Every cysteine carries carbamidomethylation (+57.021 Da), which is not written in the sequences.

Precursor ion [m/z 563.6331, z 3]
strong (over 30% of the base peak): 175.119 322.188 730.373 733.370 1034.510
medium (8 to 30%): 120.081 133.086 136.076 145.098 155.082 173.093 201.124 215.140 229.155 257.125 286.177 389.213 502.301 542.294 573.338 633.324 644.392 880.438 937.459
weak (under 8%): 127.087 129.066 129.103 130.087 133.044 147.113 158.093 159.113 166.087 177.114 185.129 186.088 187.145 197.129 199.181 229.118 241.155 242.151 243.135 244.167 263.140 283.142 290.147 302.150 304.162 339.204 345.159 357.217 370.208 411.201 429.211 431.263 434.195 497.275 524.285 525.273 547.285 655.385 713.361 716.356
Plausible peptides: {"TAIAGQIPGFCALVDR": "99%"}
Modifications: only the fixed ones; Formula: C74H121N21O22S; Monoisotopic mass: 1687.8716 Da; Bond coverage: 13 of 15; Taxon: Sordaria macrospora; Precursor neutral mass: 1687.877 Da
Peak annotations:
1034.510 → y_9
175.119 → y_1
733.370 → y_6
937.459 → y_8
573.338 → y_5
120.081 → F immonium
502.301 → y_4
173.093 → b_2
257.125 → int. AGQ
542.294 → b_6
286.177 → b_3
155.082 → b_2-H2O
389.213 → y_3
880.438 → y_7
145.098 → a_2
524.285 → b_6-H2O
186.088 → int. GQ
357.217 → b_4
370.208 → int. IAGQ
525.273 → b_6-NH3
302.150 → int. PGF
185.129 → int. AI
290.147 → y_2
655.385 → b_7
158.093 → y_1-NH3
339.204 → b_4-H2O
129.066 → int. AG
133.044 → C(cam) immonium
345.159 → int. CAL
242.151 → int. QI

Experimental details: Species: Sordaria macrospora. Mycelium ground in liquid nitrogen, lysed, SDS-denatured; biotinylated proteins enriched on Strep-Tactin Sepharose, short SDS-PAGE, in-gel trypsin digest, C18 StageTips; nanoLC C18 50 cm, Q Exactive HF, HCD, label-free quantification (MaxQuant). The sample: material: mycelium; medium: Sordaria Westergaard's medium with 50 nM biotin and 40 mg/L arginine; time: 4 days growth; treatment: biotin boost 10 µM, 30 min; extract: biotin affinity purification (Strep-Tactin). The digestion used trypsin. Which instrument? Q Exactive HF. Multiply charged fragments may be listed at their singly charged m/z, since the data were charge-deconvoluted.